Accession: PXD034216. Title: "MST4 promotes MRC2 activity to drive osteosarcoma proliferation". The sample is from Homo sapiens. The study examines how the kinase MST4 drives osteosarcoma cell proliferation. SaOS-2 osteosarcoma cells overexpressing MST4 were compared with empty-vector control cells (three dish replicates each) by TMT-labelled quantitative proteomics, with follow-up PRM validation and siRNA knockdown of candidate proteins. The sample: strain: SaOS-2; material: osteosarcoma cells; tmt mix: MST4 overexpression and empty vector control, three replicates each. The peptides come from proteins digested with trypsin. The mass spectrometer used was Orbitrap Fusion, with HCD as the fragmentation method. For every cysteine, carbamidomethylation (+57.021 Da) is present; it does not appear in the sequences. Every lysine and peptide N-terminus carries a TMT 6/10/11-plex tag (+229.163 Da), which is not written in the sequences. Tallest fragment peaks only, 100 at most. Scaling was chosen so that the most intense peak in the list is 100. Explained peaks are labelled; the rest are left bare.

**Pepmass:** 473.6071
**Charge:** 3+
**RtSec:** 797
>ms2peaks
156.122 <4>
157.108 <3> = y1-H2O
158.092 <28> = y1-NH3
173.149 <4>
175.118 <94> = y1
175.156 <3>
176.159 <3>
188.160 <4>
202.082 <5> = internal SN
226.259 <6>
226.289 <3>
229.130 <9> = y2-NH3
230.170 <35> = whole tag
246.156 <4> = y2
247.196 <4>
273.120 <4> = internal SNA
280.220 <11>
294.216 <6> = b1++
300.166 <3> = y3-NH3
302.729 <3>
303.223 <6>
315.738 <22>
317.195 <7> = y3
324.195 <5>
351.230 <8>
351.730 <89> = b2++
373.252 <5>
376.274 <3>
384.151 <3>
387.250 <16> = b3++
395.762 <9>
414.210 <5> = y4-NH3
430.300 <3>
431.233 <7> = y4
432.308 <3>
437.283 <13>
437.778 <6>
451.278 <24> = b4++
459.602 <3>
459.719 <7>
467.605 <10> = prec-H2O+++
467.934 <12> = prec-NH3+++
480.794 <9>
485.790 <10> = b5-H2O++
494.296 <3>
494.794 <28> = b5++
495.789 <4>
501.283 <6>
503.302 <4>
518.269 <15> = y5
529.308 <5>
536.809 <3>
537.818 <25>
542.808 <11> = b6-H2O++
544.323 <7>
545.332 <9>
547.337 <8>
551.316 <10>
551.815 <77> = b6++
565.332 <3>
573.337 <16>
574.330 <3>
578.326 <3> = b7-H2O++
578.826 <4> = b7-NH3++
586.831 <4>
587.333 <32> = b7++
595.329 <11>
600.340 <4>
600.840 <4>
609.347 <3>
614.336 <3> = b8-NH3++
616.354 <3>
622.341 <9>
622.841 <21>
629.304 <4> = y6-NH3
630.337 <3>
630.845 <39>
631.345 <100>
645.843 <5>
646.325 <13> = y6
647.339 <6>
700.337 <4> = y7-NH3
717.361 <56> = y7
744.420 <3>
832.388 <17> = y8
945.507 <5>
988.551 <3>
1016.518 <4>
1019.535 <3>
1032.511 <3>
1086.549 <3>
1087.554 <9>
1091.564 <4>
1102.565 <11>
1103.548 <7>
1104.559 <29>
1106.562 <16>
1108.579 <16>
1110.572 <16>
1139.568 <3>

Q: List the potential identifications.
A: KDAQSNAAR
ID confidence: firm

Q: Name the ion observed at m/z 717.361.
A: mz=717.361; ion=y7; description=the last 7 residues (AQSNAAR), charge 1+

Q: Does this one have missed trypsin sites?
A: Missed cleavages: 1; C-terminal to K1.